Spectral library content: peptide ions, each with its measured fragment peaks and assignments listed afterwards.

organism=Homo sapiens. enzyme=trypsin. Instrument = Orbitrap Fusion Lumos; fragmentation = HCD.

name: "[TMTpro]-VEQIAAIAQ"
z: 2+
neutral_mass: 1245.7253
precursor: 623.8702
mz: [661.385, 916.542, 387.738, 845.505, 218.114, 423.257, 774.468, 147.077, 331.196, 178.409, 404.283, 533.326, 201.087, 1029.626, 746.474, 157.134, 373.741, 888.548, 643.375, 185.128, 550.352, 184.060, 633.390, 376.288, 256.166, 451.320, 1001.632, 458.775, 258.109, 1100.662, 660.383, 305.215, 200.103, 267.166, 365.227, 817.512, 183.076, 110.071, 756.458, 240.098, 230.170, 675.402, 378.733, 323.225, 899.517, 828.479, 120.081]
intensity: [100.0, 80.7, 49.8, 43.9, 35.7, 31.4, 31.3, 30.4, 22.0, 15.3, 15.2, 14.2, 9.7, 8.9, 5.5, 3.9, 3.8, 3.8, 3.6, 3.6, 3.2, 2.8, 2.7, 2.6, 2.4, 2.4, 2.3, 2.3, 2.2, 2.0, 2.0, 2.0, 1.9, 1.5, 1.4, 1.4, 1.3, 1.2, 1.1, 1.1, 1.1, 1.1, 1.0, 1.0, 1.0, 1.0, 1.0]
assignment: ["b3", "b6", null, "b5", "y2", null, "b4", "y1", "y3", null, "b1", "b2", "y2-NH3", "b7", "a4", "int. IA-CO", null, "a6", "b3-H2O", "int. IA", null, null, "a3", "a1", "int. IAA", null, "a7", null, "int. EQ", "b8", null, "tag ion", "y2-H2O", null, null, "a5", null, null, "b4-H2O", "int. EQ-H2O", null, null, null, null, "b6-NH3", "b5-NH3", null]
Estimated confidence: high, 99%

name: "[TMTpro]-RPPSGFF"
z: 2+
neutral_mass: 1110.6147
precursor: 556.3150
mz: [956.502, 951.485, 950.485, 482.781, 955.498, 651.313, 954.495, 120.081, 782.448, 444.289, 949.488, 459.778, 178.405, 178.412, 166.086, 984.496, 382.723, 979.480, 473.775, 981.486, 313.155, 271.175, 354.212, 882.458, 349.220, 978.480, 725.427, 933.460, 804.417, 939.479, 809.435, 548.373, 400.241, 554.261, 177.102, 419.294, 300.180, 547.310, 807.425, 461.316, 803.417, 929.513, 938.476, 504.245, 230.170, 409.247, 937.475, 486.235, 458.240, 879.448, 764.436, 307.197, 339.167, 541.342, 371.731, 977.483, 633.302, 918.547, 535.304, 282.145, 936.469, 357.733, 306.200, 233.180]
intensity: [100.0, 96.0, 84.4, 75.2, 63.6, 63.6, 61.1, 26.5, 25.5, 23.4, 19.9, 16.1, 14.3, 12.8, 9.4, 9.3, 8.9, 8.5, 8.4, 8.3, 7.3, 7.3, 7.1, 7.0, 6.8, 6.6, 6.5, 6.2, 5.9, 5.9, 5.8, 5.8, 5.7, 5.2, 5.1, 5.0, 4.7, 4.6, 4.4, 4.4, 4.4, 4.3, 4.3, 4.1, 3.9, 3.9, 3.7, 3.6, 3.3, 3.2, 3.0, 3.0, 3.0, 2.9, 2.8, 2.7, 2.6, 2.6, 2.4, 2.4, 2.4, 2.3, 2.3, 1.9]
assignment: [null, null, null, null, null, "y6", null, "immonium F", "b5-NH3", null, null, null, null, null, "y1", null, null, null, "b6²⁺", null, "y2", null, null, null, null, null, "b4-NH3", null, null, null, null, null, "b5²⁺", "y5", null, null, null, "parent-H2O²⁺", null, "b1", null, "b6-NH3", null, null, null, null, null, null, null, null, null, null, null, "b2-NH3", "b4²⁺", null, "y6-H2O", null, null, null, null, null, null, null]
Estimated confidence: fairly high, 95%

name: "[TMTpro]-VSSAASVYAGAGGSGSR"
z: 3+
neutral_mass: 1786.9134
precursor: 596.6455
mz: [178.406, 178.412, 323.225, 648.306, 789.443, 719.343, 882.406, 136.076, 807.453, 395.225, 649.384, 520.247, 720.421, 906.519, 178.416, 274.095, 444.758, 888.511, 929.327, 578.348, 560.337, 207.113, 404.231, 272.172, 591.282, 199.790, 924.591, 290.101, 404.283, 1409.950, 774.351, 848.113, 357.068, 145.320, 266.230, 251.480, 210.423, 267.535, 180.003, 122.624, 206.052, 149.542, 157.386, 150.571, 163.127, 120.001]
intensity: [100.0, 52.8, 33.4, 15.8, 15.3, 15.0, 13.1, 8.8, 8.0, 7.9, 7.4, 5.8, 4.9, 4.7, 4.4, 4.3, 3.9, 3.2, 3.0, 2.8, 2.6, 2.5, 2.5, 2.3, 2.1, 1.8, 1.7, 1.6, 1.6, 1.6, 1.6, 1.6, 1.5, 1.4, 1.4, 1.4, 1.3, 1.3, 1.3, 1.3, 1.3, 1.3, 1.2, 1.2, 1.2, 1.0]
assignment: [null, null, null, "y8", "b6-H2O", "y9", "y10", "immonium Y", "b6", null, "b4", "y6", "b5", "b7", null, null, null, "b7-H2O", null, "b3", "b3-H2O", null, null, null, "y7", null, null, null, "b1", null, null, null, null, null, null, null, null, null, null, null, null, null, null, null, null, null]
Estimated confidence: high, 99%

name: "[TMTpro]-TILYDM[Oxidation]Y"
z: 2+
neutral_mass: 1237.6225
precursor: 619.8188
mz: [632.430, 519.346, 178.410, 136.076, 910.521, 406.262, 263.069, 265.118, 279.097, 795.494, 182.044, 329.116, 587.819, 380.145, 362.134, 578.814, 491.351, 426.133, 604.435, 392.181, 501.336, 767.498, 555.811, 564.816, 178.403, 230.170, 283.111, 305.214, 182.081, 451.320, 525.197, 1067.523, 270.119, 590.347, 246.043, 156.077, 249.159, 398.730, 171.076, 857.504, 1062.502, 388.251, 588.405, 110.071, 165.054, 1066.522, 199.071, 311.106, 993.558, 1061.508, 378.268, 614.420, 237.087, 1011.568, 650.362, 479.191, 812.520, 384.732, 362.235, 251.102, 213.098, 277.154, 475.319, 164.034]
intensity: [100.0, 74.4, 55.9, 55.0, 53.1, 35.2, 22.6, 21.3, 16.7, 16.3, 15.6, 14.9, 13.4, 11.5, 11.2, 9.6, 9.3, 9.1, 8.3, 7.6, 7.6, 7.3, 7.3, 6.6, 6.5, 6.3, 6.2, 6.2, 5.9, 5.4, 4.8, 4.8, 4.8, 4.7, 4.6, 4.6, 4.4, 4.4, 4.1, 3.6, 3.5, 3.3, 3.2, 3.2, 3.2, 3.0, 2.9, 2.9, 2.8, 2.7, 2.7, 2.5, 2.4, 2.4, 2.3, 2.3, 2.3, 2.3, 2.2, 2.2, 2.2, 2.1, 2.1, 2.1]
assignment: ["b3", "b2", null, "immonium Y", "b5", "b1", "int. DM[Oxidation]", "y2-CH4SO", "int. YD", "b4", null, "y2", "parent-CH4SO²⁺", "y3-CH4SO", null, null, "a2", "y3-H2O", "a3", "int. LYD", "b2-H2O", "a4", null, null, null, null, null, "tag ion", "y1", null, null, null, null, null, null, null, "int. LY-CO", null, null, null, null, null, null, null, null, null, null, "y2-H2O", "b6-CH4SO", null, "a1", "b3-H2O", null, null, null, null, null, null, null, "int. YD-CO", null, "int. LY", null, null]
Estimated confidence: high, 99%

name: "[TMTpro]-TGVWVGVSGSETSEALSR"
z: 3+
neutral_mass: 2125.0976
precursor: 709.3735
mz: [748.431, 562.352, 1123.521, 178.406, 904.521, 1036.490, 1279.611, 159.091, 763.393, 178.412, 662.346, 847.499, 979.469, 446.272, 892.437, 1105.511, 374.719, 452.764, 720.437, 424.253, 262.151, 534.356, 175.119, 187.086, 1003.590, 463.283, 1222.591, 1261.601, 718.441, 1018.477, 575.314, 561.350, 631.375, 1822.082, 375.235, 343.176, 747.429, 1378.683, 244.129, 178.416, 406.262, 343.124, 619.373, 704.441, 258.160, 187.107, 874.423, 481.232, 145.061, 444.172, 565.361, 545.817, 217.081, 286.154, 230.170, 199.788, 819.502, 214.082, 1123.660, 438.766, 316.190, 124.835, 961.455, 157.097]
intensity: [100.0, 82.2, 78.2, 77.7, 71.7, 58.8, 45.2, 35.6, 35.6, 31.6, 21.7, 20.9, 18.6, 16.2, 14.9, 14.0, 12.3, 12.0, 11.9, 11.6, 10.8, 10.2, 9.6, 9.0, 8.8, 8.8, 8.0, 7.6, 6.3, 5.9, 5.6, 5.3, 5.2, 5.1, 4.5, 4.5, 4.2, 4.1, 4.0, 3.7, 3.6, 3.6, 3.3, 3.3, 3.1, 2.9, 2.9, 2.8, 2.8, 2.6, 2.6, 2.4, 2.4, 2.4, 2.4, 2.3, 2.3, 2.3, 2.3, 2.3, 2.3, 2.2, 2.1, 2.1]
assignment: ["b4", "b3", "y11", null, "b6", "y10", "y13", "immonium W", "y7", null, "y6", "b5", "y9", "y4", "y8", "y11-H2O", null, null, "a4", null, "y2", "a3", "y1", null, "b7", "b2", "y12", "y13-H2O", null, "y10-H2O", "y5", null, null, null, "y3", "int. GVW", null, "y14", "int. GVS", null, "b1", null, null, null, "int. VW-CO", "int. VS", "y8-H2O", "y9-H2O²⁺", "int. SG", null, null, null, "int. SE", "int. VW", null, null, "a5", null, null, null, null, null, "y9-H2O", "int. GV"]
Estimated confidence: high, 99%

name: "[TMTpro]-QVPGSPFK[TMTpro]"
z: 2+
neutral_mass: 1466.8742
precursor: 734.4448
mz: [936.547, 433.273, 532.341, 695.441, 1312.762, 1307.744, 504.346, 1306.747, 451.320, 178.411, 773.448, 1311.757, 1310.755, 1035.615, 230.170, 178.404, 782.474, 405.278, 305.214, 839.494, 1305.752, 918.536, 1238.717, 745.453, 781.429, 776.410, 1017.571, 233.180, 775.412, 725.931, 686.416, 780.423, 725.440, 598.388, 779.421, 1295.742, 388.288, 755.437, 632.340, 1294.743, 232.176, 707.384, 764.463, 1163.674, 1289.725, 1235.707, 935.544, 468.777, 432.270, 531.338, 322.241, 989.573, 774.413, 1288.738, 348.224, 540.325, 1292.740, 242.113, 518.311, 694.440, 488.350]
intensity: [100.0, 68.3, 56.8, 42.2, 22.7, 22.4, 18.0, 17.2, 16.8, 16.4, 16.4, 15.2, 14.5, 14.3, 9.9, 8.9, 8.0, 7.0, 6.9, 6.8, 5.7, 5.1, 5.0, 4.3, 3.9, 3.7, 3.7, 3.6, 3.4, 3.3, 3.3, 3.1, 3.0, 2.5, 2.4, 2.4, 2.3, 2.2, 2.2, 2.0, 2.0, 2.0, 2.0, 1.9, 1.8, 1.8, 1.7, 1.6, 1.5, 1.5, 1.5, 1.3, 1.3, 1.3, 1.3, 1.2, 1.2, 1.2, 1.1, 1.0, 1.0]
assignment: ["y6", "b1", "b2", "y3", null, null, "a2", null, "y1", null, "b5", null, null, "y7", null, null, "y4", "a1", "tag ion", "y5", null, "y6-H2O", null, "a5", null, null, "b7", null, null, "parent-NH3²⁺", "b4", null, "parent-H2O²⁺", "y2", null, null, null, "b5-H2O", null, null, null, null, "y4-H2O", null, null, null, null, "y6²⁺", null, null, null, "a7", null, null, null, null, null, "int. PGS", "y7²⁺", null, null]
Estimated confidence: high, 99%